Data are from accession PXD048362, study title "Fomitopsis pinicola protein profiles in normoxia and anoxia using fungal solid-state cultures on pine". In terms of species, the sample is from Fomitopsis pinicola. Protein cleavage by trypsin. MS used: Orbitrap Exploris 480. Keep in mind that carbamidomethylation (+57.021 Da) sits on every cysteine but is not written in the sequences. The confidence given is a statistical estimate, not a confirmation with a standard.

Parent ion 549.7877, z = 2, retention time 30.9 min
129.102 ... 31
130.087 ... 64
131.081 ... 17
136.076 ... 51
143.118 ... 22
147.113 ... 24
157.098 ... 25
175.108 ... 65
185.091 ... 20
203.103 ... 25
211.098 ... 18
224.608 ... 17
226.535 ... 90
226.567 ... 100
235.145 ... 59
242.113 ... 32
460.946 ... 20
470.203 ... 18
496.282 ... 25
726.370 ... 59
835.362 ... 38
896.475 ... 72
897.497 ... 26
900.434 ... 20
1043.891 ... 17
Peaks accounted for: 147.113: y1 +K; 496.282: y4 +TTF; 726.370: y6 +TE; 896.475: y8 +GI; 203.103: b2 +TT; 129.102: y1-H2O; 130.087: y1-NH3; 185.091: b2-H2O; 242.113: b3-H2O; 175.108: a2
Possible identities:
  TTGITETTFK (90%)
Chemical formula: C48H79N11O18; Calculated mass: 1097.5605 Da; Mass error: +0.4 ppm; Intensity explained: 44%; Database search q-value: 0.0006; Precursor neutral mass: 1097.561 Da; Order not shown by the fragments: G3-I4, T5-E6, T7-F9